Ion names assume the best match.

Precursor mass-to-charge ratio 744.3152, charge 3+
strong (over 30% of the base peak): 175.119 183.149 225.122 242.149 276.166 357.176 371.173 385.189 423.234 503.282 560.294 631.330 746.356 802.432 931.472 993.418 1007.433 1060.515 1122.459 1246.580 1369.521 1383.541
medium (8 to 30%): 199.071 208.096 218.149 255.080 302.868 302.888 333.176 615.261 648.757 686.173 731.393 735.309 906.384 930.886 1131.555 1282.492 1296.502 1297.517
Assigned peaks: y1 175.119, y2 276.166, b3 371.173, y3 423.234, y4 560.294, y5 631.330, y10++ 648.757, b7 735.309, y6 746.356, y7 906.384, y16++ 930.886, y8 993.418, y9 1122.459, y10 1296.502, y10 13C 1297.517, y11 1383.541
Best hit: C[Carbamidomethyl]PIGYSGLSC[Propionamide]ESC[Carbamidomethyl]DAHFTR 0.90
Calculated mass: 2229.9242 Da
Matched intensity: 47%

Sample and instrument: The sample was taken from Mus musculus. Conditions of this sample: treatment: anti-MCCA antibody pull-down. The peptides result from digestion with trypsin. Acquisition details: instrument Q Exactive, fragmentation HCD.